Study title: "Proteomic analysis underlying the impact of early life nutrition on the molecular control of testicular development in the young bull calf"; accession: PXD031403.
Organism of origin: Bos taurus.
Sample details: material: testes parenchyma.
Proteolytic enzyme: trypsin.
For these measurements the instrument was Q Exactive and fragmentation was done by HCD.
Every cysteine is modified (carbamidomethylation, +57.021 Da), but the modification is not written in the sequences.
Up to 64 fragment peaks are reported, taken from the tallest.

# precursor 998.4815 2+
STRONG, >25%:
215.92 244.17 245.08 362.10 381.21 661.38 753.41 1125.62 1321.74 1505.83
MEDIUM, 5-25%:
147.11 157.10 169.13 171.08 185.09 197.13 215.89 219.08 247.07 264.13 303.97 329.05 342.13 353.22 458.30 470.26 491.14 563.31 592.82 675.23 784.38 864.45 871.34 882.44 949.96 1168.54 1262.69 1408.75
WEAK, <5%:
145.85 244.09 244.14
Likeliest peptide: DMDEPSPVPNVEEVTLPK (confidence 0.99)
Molecular formula: C86H138N20O32S; Precursor mass error: -1.1 ppm; Matched intensity: 71%; Backbone bonds with an ion: 9 of 17; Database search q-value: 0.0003; Protein match: SWI/SNF related, matrix associated, actin dependent regulator of chromatin subfamily c member 2 (SMARCC2, F1N4N6); Position in protein: 342-359; Taxon: Bos taurus; Order taken from the database: D1-M2, P7-V8, P9-V14, T15-L16
Fragment ions: 147.11 y1; 157.10 internal-PS-CO; 169.13 internal-PV-CO; 185.09 internal-PS; 197.13 internal-PV; 219.08 a2; 244.17 y2; 245.08 internal-DE; 247.07 b2; 342.13 internal-DEP; 362.10 b3; 381.21 internal-PSPV; 458.30 y4; 491.14 b4; 563.31 y10^2; 661.38 y12^2; 675.23 b6; 753.41 y14^2; 871.34 b8; 1125.62 y10; 1321.74 y12; 1408.75 y13; 1505.83 y14